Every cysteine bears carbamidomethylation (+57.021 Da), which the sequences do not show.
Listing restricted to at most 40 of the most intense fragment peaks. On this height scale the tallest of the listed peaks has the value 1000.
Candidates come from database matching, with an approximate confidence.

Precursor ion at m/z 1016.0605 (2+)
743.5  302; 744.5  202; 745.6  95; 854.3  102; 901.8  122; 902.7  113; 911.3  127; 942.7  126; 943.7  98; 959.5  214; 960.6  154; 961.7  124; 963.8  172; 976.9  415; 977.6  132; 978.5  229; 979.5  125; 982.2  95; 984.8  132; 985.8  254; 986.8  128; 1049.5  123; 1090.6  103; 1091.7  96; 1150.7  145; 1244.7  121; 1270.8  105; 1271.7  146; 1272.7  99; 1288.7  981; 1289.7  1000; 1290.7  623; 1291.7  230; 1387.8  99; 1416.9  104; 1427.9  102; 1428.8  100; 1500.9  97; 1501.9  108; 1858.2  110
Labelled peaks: 744.5 (y6), 959.5 (y9 +GAS), 1090.6 (y10 +M), 1288.7 (y12 +PT), 743.5 (b6), 1271.7 (y12-NH3), 1427.9 (y13-NH3), 1387.8 (a13), 1500.9 (a14), 1270.8 (b12-NH3 or y12-H2O), 745.6 (y6 isotope), 960.6 (y9 isotope), 1272.7 (y12-NH3 isotope), 1289.7 (y12 isotope), 1428.8 (y13-NH3 isotope)
Proposed sequence: VINLFRPTMGASQITVQR [high, 90%]
PTMs: none; Elemental formula: C89H151N27O25S; Calculated monoisotopic mass: 2030.1095 Da; Precursor mass error: -1.5 ppm; Share of listed intensity explained: 48%; Bonds covered: 4 of 17; Precursor neutral mass: 2030.106 Da; Order not shown by the fragments: V1-R6, P7-T8, G10-S12, Q13-R18

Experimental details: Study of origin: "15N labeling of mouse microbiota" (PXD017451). Recorded for this sample: organism: Mus musculus gut microbiota; material: stool; treatment: 15N-labelled diet; mixture: labelled sample plus unlabelled day 0 reference. Digestion: trypsin. Instrument = LTQ Orbitrap Elite; fragmentation = CID. Expect fragment mass errors of up to 0.5 m/z.